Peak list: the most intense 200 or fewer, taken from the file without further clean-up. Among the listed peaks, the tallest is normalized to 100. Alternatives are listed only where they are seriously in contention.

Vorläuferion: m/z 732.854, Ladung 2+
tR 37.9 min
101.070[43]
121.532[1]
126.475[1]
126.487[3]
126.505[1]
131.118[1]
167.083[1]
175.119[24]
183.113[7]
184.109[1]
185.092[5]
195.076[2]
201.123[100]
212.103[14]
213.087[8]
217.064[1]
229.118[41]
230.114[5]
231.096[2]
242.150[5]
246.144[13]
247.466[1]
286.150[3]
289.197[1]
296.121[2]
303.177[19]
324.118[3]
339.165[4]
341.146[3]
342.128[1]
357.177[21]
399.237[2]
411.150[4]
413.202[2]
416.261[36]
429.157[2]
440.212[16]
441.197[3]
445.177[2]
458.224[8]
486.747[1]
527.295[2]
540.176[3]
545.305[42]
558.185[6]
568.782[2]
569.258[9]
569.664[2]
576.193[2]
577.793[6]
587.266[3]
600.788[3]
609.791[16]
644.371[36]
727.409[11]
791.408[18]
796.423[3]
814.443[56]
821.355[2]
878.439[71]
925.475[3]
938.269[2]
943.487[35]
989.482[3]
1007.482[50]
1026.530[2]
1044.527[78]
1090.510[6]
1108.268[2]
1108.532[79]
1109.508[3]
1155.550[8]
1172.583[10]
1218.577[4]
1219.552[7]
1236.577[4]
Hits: {"DLQTESM[+15.9949]VELQR": "99%"}
Calculated monoisotopic mass: 1463.6926 Da
Explained intensity: 89%
Bond coverage: 10 of 11
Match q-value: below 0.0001
Protein match: Importin N-terminal domain-containing protein (SMACR_03497, A0A8S8ZF36)
Order not shown by the fragments: D1-L2
Peak assignments:
201.123: a2+
1108.532: y9+
1044.527: y9-CH4SO+
878.439: y7+
814.443: y7-CH4SO+
1007.482: y8+
101.070: imm. Q
545.305: y4+
229.118: b2+
644.371: y5+
416.261: y3+
943.487: y8-CH4SO+
175.119: y1+
357.177: b3+
303.177: y2+
791.408: y6+
440.212: b4-H2O+
609.791: y10-H2O++
212.103: internal-QT-H2O
727.409: y6-CH4SO+
1172.583: y10-CH4SO+
569.258: b5-H2O+
213.087: internal-TE-H2O
458.224: b4+
1219.552: y10-NH3+
1090.510: y9-H2O+
242.150: internal-LQ
230.114: internal-QT
339.165: b3-H2O+
1218.577: y10-H2O+
1236.577: y10+
441.197: b4-NH3+
587.266: b5+
286.150: y2-NH3+
399.237: y3-NH3+
231.096: internal-TE
527.295: y4-H2O+

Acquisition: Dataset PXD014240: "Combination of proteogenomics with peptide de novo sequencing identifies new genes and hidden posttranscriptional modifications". Sampled organism(s): Sordaria macrospora. Sample details: strain: R19027 (wild type); genotype: wild type; genome: PRJNA391581; material: mycelium; time: 7 days; medium: BMM liquid medium; method: trypsin digestion, pH 8. Proteins were subjected to digestion with trypsin.